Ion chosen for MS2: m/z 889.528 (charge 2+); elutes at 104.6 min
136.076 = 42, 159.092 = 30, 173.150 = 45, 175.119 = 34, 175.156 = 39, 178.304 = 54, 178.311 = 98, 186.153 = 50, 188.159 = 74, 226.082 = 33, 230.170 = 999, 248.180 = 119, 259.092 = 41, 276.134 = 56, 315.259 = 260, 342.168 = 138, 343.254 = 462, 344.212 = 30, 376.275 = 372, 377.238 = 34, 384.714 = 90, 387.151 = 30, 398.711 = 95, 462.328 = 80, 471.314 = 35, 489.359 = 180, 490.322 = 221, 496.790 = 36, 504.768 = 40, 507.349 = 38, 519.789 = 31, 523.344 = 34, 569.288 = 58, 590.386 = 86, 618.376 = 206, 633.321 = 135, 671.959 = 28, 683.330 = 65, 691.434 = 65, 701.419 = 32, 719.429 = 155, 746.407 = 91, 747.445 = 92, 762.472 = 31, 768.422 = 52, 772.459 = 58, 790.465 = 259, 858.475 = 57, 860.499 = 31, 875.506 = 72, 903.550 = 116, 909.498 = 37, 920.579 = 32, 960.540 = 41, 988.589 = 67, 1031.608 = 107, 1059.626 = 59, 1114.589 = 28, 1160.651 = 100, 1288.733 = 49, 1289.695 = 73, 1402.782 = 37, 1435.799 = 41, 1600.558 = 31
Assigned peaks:
376.275 → y1
489.359 → y2
747.445 → y4
875.506 → y5
988.589 → y6
1059.626 → y7
1288.733 → y9
1435.799 → y10
343.254 → b1
490.322 → b2
618.376 → b3
719.429 → b4
790.465 → b5
903.550 → b6
1031.608 → b7
1160.651 → b8
1289.695 → b9
1402.782 → b10
858.475 → y5-NH3
701.419 → b4-H2O
772.459 → b5-H2O
315.259 → a1
462.328 → a2
590.386 → a3
691.434 → a4
762.472 → a5
259.092 → int. EE
276.134 → int. FQ
387.151 → int. QEE
230.170 → intact tag
Best match: (+229.16)-LFQTALQEEIK(+229.16), 99%
Molecular formula: C76[13C]8H138N16[15N]2O23
Cleavages seen: 10 of 10
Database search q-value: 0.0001
Protein: Ras GTPase-activating-like protein IQGAP1 (Iqgap1, Q9JKF1)
Protein's organism: Mus musculus
Neutral mass: 1777.041 Da
Order not shown by the fragments: none

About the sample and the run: Derived from Mus musculus. Conditions of this sample: material: jejunal tissue. The digesting enzyme was trypsin. The mass spectrometer used was Orbitrap Fusion Lumos, with HCD as the fragmentation method.